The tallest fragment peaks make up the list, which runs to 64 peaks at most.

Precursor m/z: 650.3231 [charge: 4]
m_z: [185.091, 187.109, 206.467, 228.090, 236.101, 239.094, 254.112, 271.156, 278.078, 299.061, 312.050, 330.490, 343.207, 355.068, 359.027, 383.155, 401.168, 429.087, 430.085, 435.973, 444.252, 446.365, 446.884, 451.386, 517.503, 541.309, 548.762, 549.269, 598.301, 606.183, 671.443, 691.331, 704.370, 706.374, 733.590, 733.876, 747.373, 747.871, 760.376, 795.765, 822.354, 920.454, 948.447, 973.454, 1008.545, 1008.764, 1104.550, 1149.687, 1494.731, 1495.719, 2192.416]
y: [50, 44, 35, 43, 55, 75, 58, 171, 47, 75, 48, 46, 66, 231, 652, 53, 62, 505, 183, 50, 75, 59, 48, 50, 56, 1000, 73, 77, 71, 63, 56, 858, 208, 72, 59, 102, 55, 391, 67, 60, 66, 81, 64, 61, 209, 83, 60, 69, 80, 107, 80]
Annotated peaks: 185.091 PS internal, 271.156 y5^2, 343.207 y3, 401.168 PSSE internal, 444.252 y4, 541.309 y5, 548.762 b11^2, 598.301 b12^2, 691.331 b14^2, 704.370 y6, 747.871 b15^2, 920.454 y8, 1104.550 y10, 1494.731 b15
Match: LSHAHGGVHAEVEGIPSSEYPTPAR
Assignment confidence: probable
Modified residues: none; Calculated monoisotopic mass: 2597.2623 Da; Matched intensity: 46%; Source protein: dTDP-4-dehydrorhamnose reductase (CCNA_01198, A0A0H3C6R2); Position in protein: 235-259; Protein's organism: Caulobacter vibrioides; Observed mass: 2597.263 Da; Residues whose order the peaks leave open: L1-E11, E13-G14, P16-S17, S18-E19, P23-R25

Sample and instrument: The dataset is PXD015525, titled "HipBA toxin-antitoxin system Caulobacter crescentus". Organism(s): Caulobacter vibrioides NA1000. Conditions of this sample: strain: NA1000; material: cells; genotype: wild type; time: exponential phase; medium: PYE; extract: SCX fraction, IMAC phosphopeptide enrichment. The protease used was trypsin. MS/MS on Q Exactive, fragmentation by HCD.